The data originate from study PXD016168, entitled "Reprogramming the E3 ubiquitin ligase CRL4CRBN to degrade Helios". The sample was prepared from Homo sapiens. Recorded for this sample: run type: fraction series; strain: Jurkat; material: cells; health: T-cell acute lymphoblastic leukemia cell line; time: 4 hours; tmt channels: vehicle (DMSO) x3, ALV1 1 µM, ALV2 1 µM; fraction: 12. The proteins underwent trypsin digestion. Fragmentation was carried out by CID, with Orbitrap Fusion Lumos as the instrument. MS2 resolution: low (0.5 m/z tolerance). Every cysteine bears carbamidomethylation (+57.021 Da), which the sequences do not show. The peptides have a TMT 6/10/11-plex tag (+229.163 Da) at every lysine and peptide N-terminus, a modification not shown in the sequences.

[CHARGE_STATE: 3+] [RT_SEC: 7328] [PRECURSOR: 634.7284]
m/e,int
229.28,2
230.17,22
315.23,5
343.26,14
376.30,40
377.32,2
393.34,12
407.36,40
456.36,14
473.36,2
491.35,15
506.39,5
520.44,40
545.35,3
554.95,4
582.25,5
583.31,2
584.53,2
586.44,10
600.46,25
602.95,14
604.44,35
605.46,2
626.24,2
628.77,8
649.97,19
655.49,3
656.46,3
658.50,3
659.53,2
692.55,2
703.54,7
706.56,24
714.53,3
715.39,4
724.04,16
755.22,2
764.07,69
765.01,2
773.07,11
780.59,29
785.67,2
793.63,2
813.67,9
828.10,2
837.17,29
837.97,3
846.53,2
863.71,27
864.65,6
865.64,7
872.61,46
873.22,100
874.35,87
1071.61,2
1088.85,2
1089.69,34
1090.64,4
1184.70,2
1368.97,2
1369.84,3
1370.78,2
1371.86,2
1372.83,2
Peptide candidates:
#1 LLKPECVLDK (confidence 0.99)
Molecular formula: C78[13C]12H155N16[15N]3O22S; Intensity explained: 56%; Cleavages seen: 8 of 9; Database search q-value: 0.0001; Protein match: Stalled ribosome sensor GCN1 (GCN1, Q92616); Taxon: Homo sapiens; Stretches of unproven order: P4-E5
Peak identities:
m/z 764.07: b9++
m/z 376.30: y1
m/z 407.36: b3++
m/z 520.44: b5++
m/z 604.44: y3
m/z 1089.69: y7
m/z 780.59: y9++
m/z 863.71: y5
m/z 600.46: b6++
m/z 706.56: b8++
m/z 649.97: b7++
m/z 724.04: y8++
m/z 491.35: y2
m/z 343.26: b1
m/z 456.36: b2
m/z 586.44: y3-H2O
m/z 813.67: b3
m/z 628.77: precursor-H2O+++
m/z 703.54: y4
m/z 864.65: y5 iso1
m/z 315.23: a1
m/z 1090.64: y7 iso1
m/z 545.35: y7++
m/z 846.53: y5-NH3
m/z 1071.61: y7-H2O
m/z 605.46: y3 iso1
m/z 377.32: y1 iso1